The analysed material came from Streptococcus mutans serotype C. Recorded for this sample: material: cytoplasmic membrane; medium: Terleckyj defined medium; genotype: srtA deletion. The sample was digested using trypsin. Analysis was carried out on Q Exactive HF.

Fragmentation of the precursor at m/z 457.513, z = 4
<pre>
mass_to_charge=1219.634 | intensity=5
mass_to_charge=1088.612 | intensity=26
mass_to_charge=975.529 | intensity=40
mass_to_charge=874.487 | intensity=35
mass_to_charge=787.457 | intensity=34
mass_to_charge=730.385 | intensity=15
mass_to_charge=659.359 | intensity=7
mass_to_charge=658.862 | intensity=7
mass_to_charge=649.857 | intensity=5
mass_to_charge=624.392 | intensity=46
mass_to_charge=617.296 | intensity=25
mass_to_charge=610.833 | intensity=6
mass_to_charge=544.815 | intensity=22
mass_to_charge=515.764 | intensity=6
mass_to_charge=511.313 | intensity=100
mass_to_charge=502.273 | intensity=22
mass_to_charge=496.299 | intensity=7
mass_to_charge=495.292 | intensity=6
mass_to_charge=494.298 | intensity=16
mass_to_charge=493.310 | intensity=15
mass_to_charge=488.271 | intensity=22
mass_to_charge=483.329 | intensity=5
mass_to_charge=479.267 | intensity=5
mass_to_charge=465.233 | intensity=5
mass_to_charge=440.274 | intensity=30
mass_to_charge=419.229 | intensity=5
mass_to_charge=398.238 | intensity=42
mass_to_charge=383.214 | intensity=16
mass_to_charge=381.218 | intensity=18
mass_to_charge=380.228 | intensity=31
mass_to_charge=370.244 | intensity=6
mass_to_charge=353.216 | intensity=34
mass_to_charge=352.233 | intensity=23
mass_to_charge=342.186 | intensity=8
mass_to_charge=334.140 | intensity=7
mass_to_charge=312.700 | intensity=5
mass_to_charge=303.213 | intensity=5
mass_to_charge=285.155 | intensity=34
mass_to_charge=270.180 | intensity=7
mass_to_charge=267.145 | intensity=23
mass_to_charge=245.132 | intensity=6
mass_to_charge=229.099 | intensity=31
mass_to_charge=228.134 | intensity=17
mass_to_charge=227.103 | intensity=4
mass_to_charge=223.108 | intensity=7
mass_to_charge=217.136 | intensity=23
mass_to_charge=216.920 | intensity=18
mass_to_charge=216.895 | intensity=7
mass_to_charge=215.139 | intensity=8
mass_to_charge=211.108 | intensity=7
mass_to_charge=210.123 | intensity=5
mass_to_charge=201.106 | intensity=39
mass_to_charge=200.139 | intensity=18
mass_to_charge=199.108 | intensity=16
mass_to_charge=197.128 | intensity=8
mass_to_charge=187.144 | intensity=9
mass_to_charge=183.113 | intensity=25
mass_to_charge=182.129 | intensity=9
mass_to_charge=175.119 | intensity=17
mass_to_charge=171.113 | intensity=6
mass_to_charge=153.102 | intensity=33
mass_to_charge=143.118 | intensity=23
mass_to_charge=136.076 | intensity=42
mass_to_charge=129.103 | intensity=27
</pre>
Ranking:
#1 QVGIIPMLTSYIAHRK	99%
Theoretical neutral mass: 1826.0237 Da | Cleavages seen: 12 of 15 | From protein: DNA topoisomerase 4 subunit A (parC, A0AAX1K3Q6) | Protein positions: 339-354 | Organism: Streptococcus mutans | Precursor neutral mass: 1826.023 Da
Peaks accounted for: 303.213 y2, 440.274 y3, 511.313 y4, 624.392 y5, 312.700 y5 2+, 787.457 y6, 874.487 y7, 975.529 y8, 488.271 y8 2+, 1088.612 y9, 544.815 y9 2+, 658.862 y11 2+, 228.134 b2, 285.155 b3, 398.238 b4, 129.103 y1-H2O, 479.267 y8-H2O 2+, 649.857 y11-H2O 2+, 210.123 b2-H2O, 211.108 b2-NH3, 267.145 b3-H2O, 380.228 b4-H2O, 493.310 b5-H2O, 494.298 b5-NH3, 200.139 a2, 370.244 a4, 143.118 int. GI-CO, 171.113 int. GI, 187.144 int. LT-CO, 197.128 int. LT-H2O, 201.106 int. PM-CO, 215.139 int. LT, 217.136 int. ML-CO, 229.099 int. PM, 245.132 int. ML, 270.180 int. VGI, 342.186 int. IPM, 465.233 int. LTSY, 136.076 imm(Y), 659.359 y11 2+ isotope